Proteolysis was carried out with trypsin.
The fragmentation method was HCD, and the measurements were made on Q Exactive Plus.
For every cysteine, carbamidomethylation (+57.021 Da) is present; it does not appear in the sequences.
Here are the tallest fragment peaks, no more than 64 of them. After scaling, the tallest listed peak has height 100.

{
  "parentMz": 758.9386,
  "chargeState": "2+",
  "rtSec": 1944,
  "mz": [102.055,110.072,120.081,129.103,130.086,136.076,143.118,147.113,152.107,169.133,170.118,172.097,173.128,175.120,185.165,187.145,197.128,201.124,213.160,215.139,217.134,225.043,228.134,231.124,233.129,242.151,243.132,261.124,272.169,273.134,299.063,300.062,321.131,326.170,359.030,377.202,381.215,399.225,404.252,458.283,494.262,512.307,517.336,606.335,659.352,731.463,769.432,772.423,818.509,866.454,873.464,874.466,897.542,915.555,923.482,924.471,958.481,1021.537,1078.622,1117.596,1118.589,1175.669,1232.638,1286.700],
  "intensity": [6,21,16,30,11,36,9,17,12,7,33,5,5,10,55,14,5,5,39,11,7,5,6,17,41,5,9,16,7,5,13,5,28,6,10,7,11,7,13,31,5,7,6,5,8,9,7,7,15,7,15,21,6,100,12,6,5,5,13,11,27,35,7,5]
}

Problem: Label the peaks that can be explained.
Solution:
915.56 → y8
185.17 → a2
233.13 → int PY-CO
213.16 → b2
136.08 → immonium Y
1175.67 → y10
458.28 → y8++
129.10 → y1-H2O
147.11 → y1
261.12 → int PY
818.51 → y7
404.25 → y4
1078.62 → y9
130.09 → y1-NH3
381.22 → int PSK[+86.0368]-H2O
731.46 → y6
512.31 → int PSK[+86.0368]L
772.42 → int PYPSK[+86.0368]L
399.23 → int PSK[+86.0368]
897.54 → y8-H2O
102.06 → immonium E
517.34 → y5
173.13 → int LS-CO
1286.70 → y11-H2O
201.12 → int LS

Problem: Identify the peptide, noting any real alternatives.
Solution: VLEPYPSK[+86.0368]LSGLK - 90%

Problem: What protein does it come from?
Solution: Leucine--tRNA ligase, cytoplasmic (Lars1, Q8BMJ2), residues 273 to 285.

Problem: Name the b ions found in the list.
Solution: b2.